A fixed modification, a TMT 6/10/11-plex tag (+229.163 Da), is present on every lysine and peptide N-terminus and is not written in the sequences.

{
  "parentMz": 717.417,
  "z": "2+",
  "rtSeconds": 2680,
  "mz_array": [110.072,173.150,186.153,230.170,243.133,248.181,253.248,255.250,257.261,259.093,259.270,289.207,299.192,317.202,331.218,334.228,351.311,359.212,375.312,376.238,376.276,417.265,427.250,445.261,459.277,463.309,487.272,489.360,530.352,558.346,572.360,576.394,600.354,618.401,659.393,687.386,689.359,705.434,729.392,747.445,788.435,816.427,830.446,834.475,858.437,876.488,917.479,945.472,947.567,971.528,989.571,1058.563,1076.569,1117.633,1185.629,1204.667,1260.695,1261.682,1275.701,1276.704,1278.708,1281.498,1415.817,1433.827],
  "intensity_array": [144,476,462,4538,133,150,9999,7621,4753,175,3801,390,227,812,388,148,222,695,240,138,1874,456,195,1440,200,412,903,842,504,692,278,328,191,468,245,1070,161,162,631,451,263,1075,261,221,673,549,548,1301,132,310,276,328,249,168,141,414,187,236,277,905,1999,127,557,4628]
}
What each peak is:
ion	m/z
intact tag	230.170
a1	289.207
b1	317.202
y1	376.276
a2	417.265
b2-H2O	427.250
b2	445.261
y2	489.360
a3	530.352
b3	558.346
y3	618.401
a4	659.393
b4	687.386
y4	747.445
a5	788.435
b5	816.427
y5	876.488
a6	917.479
b6	945.472
y6	989.571
b7	1058.563
y7	1117.633
parent	1433.827
Peptide: SQLEEELK, probability 0.99
Modifications: only the fixed ones
Calculated monoisotopic mass: 1432.8179 Da
Intensity explained: 37%
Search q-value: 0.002
Species: Pisum sativum
Observed mass: 1432.819 Da
Stretches of unproven order: none

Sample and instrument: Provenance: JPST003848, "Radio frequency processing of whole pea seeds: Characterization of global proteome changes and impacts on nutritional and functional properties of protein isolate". Organism: Lathyrus oleraceus subsp. oleraceus. The sample: material: seed protein isolate. Proteins were cut into peptides with trypsin. Measured on Q Exactive.